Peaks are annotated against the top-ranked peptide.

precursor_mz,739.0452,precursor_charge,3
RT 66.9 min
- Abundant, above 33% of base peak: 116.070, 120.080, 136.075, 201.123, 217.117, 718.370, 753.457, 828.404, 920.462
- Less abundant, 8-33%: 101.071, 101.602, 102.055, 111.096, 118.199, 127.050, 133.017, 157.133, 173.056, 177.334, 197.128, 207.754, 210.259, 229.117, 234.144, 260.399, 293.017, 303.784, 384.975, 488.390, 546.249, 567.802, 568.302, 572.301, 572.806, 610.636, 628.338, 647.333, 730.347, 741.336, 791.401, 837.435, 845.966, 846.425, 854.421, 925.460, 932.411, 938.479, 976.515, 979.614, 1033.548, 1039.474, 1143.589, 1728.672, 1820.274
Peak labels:
y2 234.14
y6 647.33
y7 718.37
y8 846.43
y11 1143.59
y11 2+ 572.30
b7 741.34
b8 854.42
b9 925.46
y2-NH3 217.12
internal PSLQAA 568.30
Q immonium 101.07
E immonium 102.06
F immonium 120.08
y11 2+ iso1 572.81
Likeliest peptide: APEINSEIAFPSLQAAVQDSK (prob. 90%)
Chemical formula: C97H155N25O34
Theoretical neutral mass: 2214.1168 Da
Error: -1.4 ppm
Bonds covered: 8 of 20
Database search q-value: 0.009
Source protein: Protein CDV3 homolog (LOC116291778, A0A6P8HQD0)
Precursor neutral mass: 2214.114 Da

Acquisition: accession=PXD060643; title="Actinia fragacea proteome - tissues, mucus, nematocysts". In terms of species, the sample is from Actinia fragacea. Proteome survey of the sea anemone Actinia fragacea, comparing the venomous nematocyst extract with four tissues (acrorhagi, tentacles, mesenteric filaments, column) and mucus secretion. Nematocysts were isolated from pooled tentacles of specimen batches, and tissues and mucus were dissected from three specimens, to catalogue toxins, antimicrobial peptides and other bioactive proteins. Recorded for this sample: extract: SDT buffer protein extract, trypsin digest. The digest was prepared with trypsin. The spectra come from Q Exactive HF, and fragmentation was by HCD.